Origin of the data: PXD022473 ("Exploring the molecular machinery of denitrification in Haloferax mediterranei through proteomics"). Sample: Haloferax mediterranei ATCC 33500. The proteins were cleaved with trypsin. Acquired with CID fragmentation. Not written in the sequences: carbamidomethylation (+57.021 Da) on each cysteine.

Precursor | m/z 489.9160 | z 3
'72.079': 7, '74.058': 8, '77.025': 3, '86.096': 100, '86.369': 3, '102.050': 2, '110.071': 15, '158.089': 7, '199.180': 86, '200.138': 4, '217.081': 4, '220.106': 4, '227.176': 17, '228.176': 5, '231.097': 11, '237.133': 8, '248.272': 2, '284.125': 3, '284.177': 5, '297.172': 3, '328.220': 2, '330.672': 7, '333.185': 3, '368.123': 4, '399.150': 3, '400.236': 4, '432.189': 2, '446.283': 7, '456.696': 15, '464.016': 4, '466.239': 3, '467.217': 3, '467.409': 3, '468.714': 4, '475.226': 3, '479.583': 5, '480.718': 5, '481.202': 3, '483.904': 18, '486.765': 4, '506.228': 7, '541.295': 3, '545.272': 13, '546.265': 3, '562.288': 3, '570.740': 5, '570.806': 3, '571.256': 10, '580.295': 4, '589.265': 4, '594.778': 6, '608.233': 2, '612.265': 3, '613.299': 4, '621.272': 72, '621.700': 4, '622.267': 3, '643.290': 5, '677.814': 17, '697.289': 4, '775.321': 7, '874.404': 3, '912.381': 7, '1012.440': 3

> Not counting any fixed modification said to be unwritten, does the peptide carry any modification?
No, none to report.

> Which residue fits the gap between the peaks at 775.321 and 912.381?
The match is histidine (H): gap 137.060, residue mass 137.059.

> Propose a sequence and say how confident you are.
LITEVHDDPDASR, probability 90%

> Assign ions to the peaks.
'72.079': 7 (immonium V), '74.058': 8 (unassigned), '77.025': 3 (unassigned), '86.096': 100 (immonium L/I), '86.369': 3 (unassigned), '102.050': 2 (unassigned), '110.071': 15 (immonium H), '158.089': 7 (y1-NH3), '199.180': 86 (a2), '200.138': 4 (unassigned), '217.081': 4 (unassigned), '220.106': 4 (unassigned), '227.176': 17 (b2), '228.176': 5 (unassigned), '231.097': 11 (TE internal), '237.133': 8 (VH internal), '248.272': 2 (unassigned), '284.125': 3 (PDA internal), '284.177': 5 (unassigned), '297.172': 3 (unassigned), '328.220': 2 (b3), '330.672': 7 (unassigned), '333.185': 3 (y3), '368.123': 4 (HDD internal), '399.150': 3 (DPDA internal), '400.236': 4 (unassigned), '432.189': 2 (unassigned), '446.283': 7 (unassigned), '456.696': 15 (y8++), '464.016': 4 (unassigned), '466.239': 3 (unassigned), '467.217': 3 (unassigned), '467.409': 3 (unassigned), '468.714': 4 (unassigned), '475.226': 3 (unassigned), '479.583': 5 (unassigned), '480.718': 5 (unassigned), '481.202': 3 (EVHD internal), '483.904': 18 (prec-H2O+++), '486.765': 4 (unassigned), '506.228': 7 (y9++), '541.295': 3 (unassigned), '545.272': 13 (y5), '546.265': 3 (unassigned), '562.288': 3 (unassigned), '570.740': 5 (y10++), '570.806': 3 (unassigned), '571.256': 10 (unassigned), '580.295': 4 (unassigned), '589.265': 4 (unassigned), '594.778': 6 (b11-H2O++), '608.233': 2 (unassigned), '612.265': 3 (y11-H2O++), '613.299': 4 (unassigned), '621.272': 72 (y11++), '621.700': 4 (unassigned), '622.267': 3 (unassigned), '643.290': 5 (unassigned), '677.814': 17 (y12++), '697.289': 4 (unassigned), '775.321': 7 (y7), '874.404': 3 (unassigned), '912.381': 7 (y8), '1012.440': 3 (unassigned)

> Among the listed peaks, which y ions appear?
y3, y5, y7, y8, y9, y10, y11 and y12.

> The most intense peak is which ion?
The peak at m/z 86.096 is the ion immonium L/I, which here means the immonium ion of leucine or isoleucine.